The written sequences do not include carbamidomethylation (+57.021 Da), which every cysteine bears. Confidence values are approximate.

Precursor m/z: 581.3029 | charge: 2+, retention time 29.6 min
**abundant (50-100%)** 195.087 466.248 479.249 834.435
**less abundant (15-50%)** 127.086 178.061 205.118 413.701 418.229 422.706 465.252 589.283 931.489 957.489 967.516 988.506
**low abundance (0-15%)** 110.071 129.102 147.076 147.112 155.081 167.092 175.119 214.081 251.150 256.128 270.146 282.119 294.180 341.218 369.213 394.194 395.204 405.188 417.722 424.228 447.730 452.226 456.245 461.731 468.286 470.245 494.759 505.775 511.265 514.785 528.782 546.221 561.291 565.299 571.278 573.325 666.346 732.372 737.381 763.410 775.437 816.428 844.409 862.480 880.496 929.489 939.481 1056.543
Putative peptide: GHSGLHPTGLVS [99%]
Mass error: -2.2 ppm | From protein: HLA class II histocompatibility antigen, DR beta 5 chain (HLA-DRB5, Q30154) | Observed mass: 1160.591 Da
Annotation: 195.087: b2, 479.249: b10 2+, 957.489: b10, 422.706: b9 2+, 589.283: b6, 413.701: b9-H2O 2+, 967.516: y10, 205.118: y2, 573.325: y6, 369.213: int PTGL, 167.092: a2, 470.245: b10-H2O 2+, 395.204: int HSGL, 929.489: a10, 528.782: b11 2+, 844.409: b9, 110.071: H immonium, 561.291: a6, 571.278: b6-H2O, 282.119: b3, 862.480: y9-H2O, 452.226: b5, 256.128: int PTG, 939.481: b10-H2O, 880.496: y9, 251.150: int LH, 424.228: a5, 394.194: b8 2+
Probable second peptide in the scan: SSGPPATFPSSK, 2+, precursor 581.79. Ions: 147.112: y1, 418.229: y4, 565.299: y5, 666.346: y6, 737.381: y7, 834.435: y8, 931.489: y9, 988.506: y10

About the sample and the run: The sample material stems from Homo sapiens. The protease used was trypsin. The peptides were measured on Orbitrap Fusion Lumos.